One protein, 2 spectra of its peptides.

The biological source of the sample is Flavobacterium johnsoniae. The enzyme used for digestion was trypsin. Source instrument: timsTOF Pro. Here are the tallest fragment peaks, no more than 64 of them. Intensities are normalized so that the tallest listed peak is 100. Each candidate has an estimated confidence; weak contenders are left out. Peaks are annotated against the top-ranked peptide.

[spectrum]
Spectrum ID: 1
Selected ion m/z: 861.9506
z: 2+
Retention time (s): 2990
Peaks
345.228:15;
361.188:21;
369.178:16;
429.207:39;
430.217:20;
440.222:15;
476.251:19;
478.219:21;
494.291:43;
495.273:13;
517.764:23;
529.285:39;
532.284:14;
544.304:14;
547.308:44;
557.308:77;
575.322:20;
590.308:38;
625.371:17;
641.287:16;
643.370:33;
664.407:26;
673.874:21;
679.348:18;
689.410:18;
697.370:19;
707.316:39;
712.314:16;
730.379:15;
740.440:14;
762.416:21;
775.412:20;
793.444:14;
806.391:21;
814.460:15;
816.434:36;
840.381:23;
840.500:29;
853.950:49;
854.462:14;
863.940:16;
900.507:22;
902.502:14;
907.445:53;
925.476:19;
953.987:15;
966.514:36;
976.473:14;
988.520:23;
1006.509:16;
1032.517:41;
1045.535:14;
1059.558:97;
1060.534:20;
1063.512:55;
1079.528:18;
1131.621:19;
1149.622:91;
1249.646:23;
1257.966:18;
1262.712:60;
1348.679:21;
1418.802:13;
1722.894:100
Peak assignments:
1722.894 precursor
1063.512 y11
907.445 y9
529.285 b5-H2O
707.316 y7
1348.679 y14
478.219 y4
806.391 y8
476.251 b4
1006.509 y10
1045.535 y11-H2O
Candidates, best first: {"NIFTALGVTVGTAEDSK": "99%"}

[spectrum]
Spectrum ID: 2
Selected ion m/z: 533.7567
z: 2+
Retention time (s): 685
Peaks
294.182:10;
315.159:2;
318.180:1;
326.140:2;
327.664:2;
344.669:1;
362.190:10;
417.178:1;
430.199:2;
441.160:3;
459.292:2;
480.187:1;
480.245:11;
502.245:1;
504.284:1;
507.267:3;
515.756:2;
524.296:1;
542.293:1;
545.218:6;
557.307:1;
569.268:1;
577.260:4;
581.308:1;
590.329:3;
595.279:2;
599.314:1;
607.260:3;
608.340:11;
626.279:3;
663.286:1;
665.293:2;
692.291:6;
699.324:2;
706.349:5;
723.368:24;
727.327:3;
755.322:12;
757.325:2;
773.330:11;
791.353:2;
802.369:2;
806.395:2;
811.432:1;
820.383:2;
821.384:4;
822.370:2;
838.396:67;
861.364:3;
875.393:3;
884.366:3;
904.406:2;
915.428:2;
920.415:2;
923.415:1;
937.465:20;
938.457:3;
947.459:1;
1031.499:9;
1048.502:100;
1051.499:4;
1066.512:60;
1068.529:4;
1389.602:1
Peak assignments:
838.396 y7
1066.512 precursor
723.368 y6
937.465 y8
755.322 b7-H2O
480.245 y4
773.330 b7
608.340 y5
294.182 y2
362.190 y6++
706.349 y6-NH3
590.329 y5-H2O
441.160 b4-H2O
626.279 b6-H2O
326.140 b3-H2O
820.383 y7-H2O
920.415 b8
Candidates, best first: {"EVDDKGEFK": "99%"}

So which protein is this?
DNA gyrase subunit B (gyrB, A0A1M7C1Y7).

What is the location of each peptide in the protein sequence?
EVDDKGEFK (214-222), NIFTALGVTVGTAEDSK (479-495).

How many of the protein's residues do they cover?
Coverage by residue: 26 of 646 (4%).